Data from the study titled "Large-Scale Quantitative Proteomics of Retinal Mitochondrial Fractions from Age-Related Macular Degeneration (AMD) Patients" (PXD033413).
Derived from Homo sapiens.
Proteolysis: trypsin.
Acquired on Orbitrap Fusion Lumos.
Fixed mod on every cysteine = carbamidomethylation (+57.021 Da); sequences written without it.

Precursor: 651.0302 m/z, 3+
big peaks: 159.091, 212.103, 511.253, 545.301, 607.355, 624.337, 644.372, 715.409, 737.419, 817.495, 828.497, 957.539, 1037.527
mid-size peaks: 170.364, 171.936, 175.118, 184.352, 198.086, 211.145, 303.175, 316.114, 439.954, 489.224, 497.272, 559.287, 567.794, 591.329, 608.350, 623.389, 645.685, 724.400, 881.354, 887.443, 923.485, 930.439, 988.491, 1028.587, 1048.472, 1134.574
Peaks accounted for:
y4 511.253
y5 624.337
y6 737.419
y7 923.485
y8 1037.527
y9 1134.574
y9(2+) 567.794
b6 607.355
b8 817.495
b10 1028.587
y9-NH3(2+) 559.287
Imm-W 159.091
Rank 1: LLSHGVPLPNWLINSYK - 90%
Mods: none; Elemental formula: C93H143N23O23; Calculated monoisotopic mass: 1950.0727 Da; Precursor mass error: -2.0 ppm; Intensity explained: 35%; Bond coverage: 7 of 16; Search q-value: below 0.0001; Source protein: Nuclear pore complex protein Nup160 (NUP160, Q12769); Species: Homo sapiens; Measured neutral mass: 1950.069 Da; Order not fixed by the main ion series: L1-V6, P7-L8, N14-K17